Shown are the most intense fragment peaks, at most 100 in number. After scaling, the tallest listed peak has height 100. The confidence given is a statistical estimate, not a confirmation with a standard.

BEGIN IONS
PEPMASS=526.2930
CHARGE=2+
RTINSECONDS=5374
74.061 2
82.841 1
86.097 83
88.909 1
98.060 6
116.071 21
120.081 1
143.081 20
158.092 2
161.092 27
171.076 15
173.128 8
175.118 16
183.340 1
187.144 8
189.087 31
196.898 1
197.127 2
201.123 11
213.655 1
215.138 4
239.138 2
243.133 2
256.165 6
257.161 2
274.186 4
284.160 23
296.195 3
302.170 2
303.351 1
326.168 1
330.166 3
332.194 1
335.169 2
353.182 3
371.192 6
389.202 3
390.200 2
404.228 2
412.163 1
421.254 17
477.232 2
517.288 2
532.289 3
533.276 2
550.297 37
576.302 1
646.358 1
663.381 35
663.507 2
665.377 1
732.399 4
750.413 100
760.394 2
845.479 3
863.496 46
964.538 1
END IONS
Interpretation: STLSLEFVR (99%)
Modifications: none | Intensity explained: 87% | Cleavages seen: 8 of 8 | Protein match: Bifunctional cytochrome P450/NADPH--P450 reductase (BATR1942_01195, A0ABN3Z921) | Residues: 652-660 | Species: Bacillus atrophaeus | Order taken from the database: none
Fragment annotation:
ion	m/z
y1	175.118
y2	274.186
y3	421.254
y4	550.297
y5	663.381
y5(2+)	332.194
y6	750.413
y7	863.496
y8	964.538
b2	189.087
b3	302.170
b4	389.202
y1-NH3	158.092
y2-NH3	257.161
y3-NH3	404.228
y4-H2O	532.289
y4-NH3	533.276
y5-NH3	646.358
y6-H2O	732.399
y7-H2O	845.479
b2-H2O	171.076
b3-H2O	284.160
b4-H2O	371.192
a2	161.092
p-H2O(2+)	517.288
int. LS-CO	173.128
int. TL-CO	187.144
int. TL-H2O	197.127
int. LS	201.123
int. TL	215.138
int. LE	243.133
int. SLE	330.166
int. LEF	390.200
int. SLEF	477.232
immonium T	74.061
immonium L/I	86.097
immonium F	120.081

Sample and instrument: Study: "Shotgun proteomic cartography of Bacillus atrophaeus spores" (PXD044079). Biological source: Bacillus atrophaeus ATCC 9372. Conditions of this sample: strain: ATCC 9372; material: spores; extract: SDS-PAGE single band, trypsin digest. Digested with trypsin. Acquired on Q Exactive HF.